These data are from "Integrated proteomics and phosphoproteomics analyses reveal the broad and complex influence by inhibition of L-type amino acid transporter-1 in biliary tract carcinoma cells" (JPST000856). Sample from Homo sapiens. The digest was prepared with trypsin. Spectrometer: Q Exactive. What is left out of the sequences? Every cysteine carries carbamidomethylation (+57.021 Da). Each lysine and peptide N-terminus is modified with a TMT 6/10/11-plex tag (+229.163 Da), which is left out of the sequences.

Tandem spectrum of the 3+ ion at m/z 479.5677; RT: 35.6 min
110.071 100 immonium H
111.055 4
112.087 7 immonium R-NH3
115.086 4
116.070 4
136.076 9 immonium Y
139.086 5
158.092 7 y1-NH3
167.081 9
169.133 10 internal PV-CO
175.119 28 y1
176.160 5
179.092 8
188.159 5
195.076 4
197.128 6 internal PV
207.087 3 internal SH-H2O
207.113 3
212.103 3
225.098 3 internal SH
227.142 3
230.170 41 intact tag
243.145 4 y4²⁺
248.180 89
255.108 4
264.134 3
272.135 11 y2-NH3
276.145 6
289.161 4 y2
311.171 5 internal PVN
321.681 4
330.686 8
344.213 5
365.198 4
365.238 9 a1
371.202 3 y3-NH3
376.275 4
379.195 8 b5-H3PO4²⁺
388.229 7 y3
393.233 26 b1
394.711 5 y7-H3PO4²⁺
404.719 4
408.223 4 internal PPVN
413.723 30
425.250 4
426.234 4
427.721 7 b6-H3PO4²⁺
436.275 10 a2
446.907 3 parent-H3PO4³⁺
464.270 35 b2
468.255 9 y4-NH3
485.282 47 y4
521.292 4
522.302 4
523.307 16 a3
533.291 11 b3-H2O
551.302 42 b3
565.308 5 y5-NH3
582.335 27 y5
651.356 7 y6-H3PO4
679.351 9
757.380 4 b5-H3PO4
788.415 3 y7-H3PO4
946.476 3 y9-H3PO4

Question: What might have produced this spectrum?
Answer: YASHS(+79.97)PPVNR, very high, 99%

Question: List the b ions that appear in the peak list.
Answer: b1, b2 and b3.

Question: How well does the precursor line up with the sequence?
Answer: A theoretical m/z of 479.5677 puts the error at 0.0 ppm.

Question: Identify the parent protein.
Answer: AMSH-like protease (STAMBPL1, Q96FJ0), residues 238 to 247.

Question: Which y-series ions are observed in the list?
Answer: y1, y2, y3, y4 and y5.